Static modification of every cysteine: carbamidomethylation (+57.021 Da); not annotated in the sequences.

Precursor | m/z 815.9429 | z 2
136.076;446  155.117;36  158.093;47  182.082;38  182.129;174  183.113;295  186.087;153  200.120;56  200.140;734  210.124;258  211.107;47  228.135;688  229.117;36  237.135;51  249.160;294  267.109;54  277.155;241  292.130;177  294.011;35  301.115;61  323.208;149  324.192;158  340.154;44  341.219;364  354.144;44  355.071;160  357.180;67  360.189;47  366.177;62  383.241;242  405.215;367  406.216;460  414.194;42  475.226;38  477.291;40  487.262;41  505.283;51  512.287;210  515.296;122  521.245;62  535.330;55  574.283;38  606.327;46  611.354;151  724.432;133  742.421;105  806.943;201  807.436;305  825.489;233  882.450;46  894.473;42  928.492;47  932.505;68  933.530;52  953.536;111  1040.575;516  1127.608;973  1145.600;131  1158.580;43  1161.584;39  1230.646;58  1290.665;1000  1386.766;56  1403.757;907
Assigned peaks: y(3) = 383.241; y(4) = 512.287; y(5) = 611.354; y(6) = 724.432; y(7) = 825.489; y(8) = 953.536; y(9) = 1040.575; y(10) = 1127.608; y(11) = 1290.665; y(12) = 1403.757; b(2) = 228.135; b(3) = 341.219; b(2)-H2O = 210.124; b(2)-NH3 = 211.107; b(3)-H2O = 323.208; b(3)-NH3 = 324.192; b(4)-NH3 = 487.262; b(5)-NH3 = 574.283; b(11)-H2O = 1230.646; a(2) = 200.140; precursor-H2O^2+ = 806.943; precursor-NH3^2+ = 807.436; VE internal = 229.117; HV internal = 237.135; LY-CO internal = 249.160; EH internal = 267.109; LY internal = 277.155; VEH internal = 366.177; immonium Y = 136.076
Candidates:
  QVLYSSQTLVEHVK (confidence 99%)
Formula: C73H119N19O23
Intensity explained: 72%
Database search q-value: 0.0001
Neutral mass: 1629.871 Da
Order not fixed by the main ion series: Q1-V2, H12-K14

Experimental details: The study covers Spodoptera frugiperda and Trichoplusia ni. The sample: strain: High Five; material: cells; extract: tryptic peptides, high pH reversed-phase prefractionated; method: MaxQuant Andromeda peak list, HCD FTMS. The digesting enzyme was trypsin. Charge deconvolution was applied to those fragments whose charge was readable.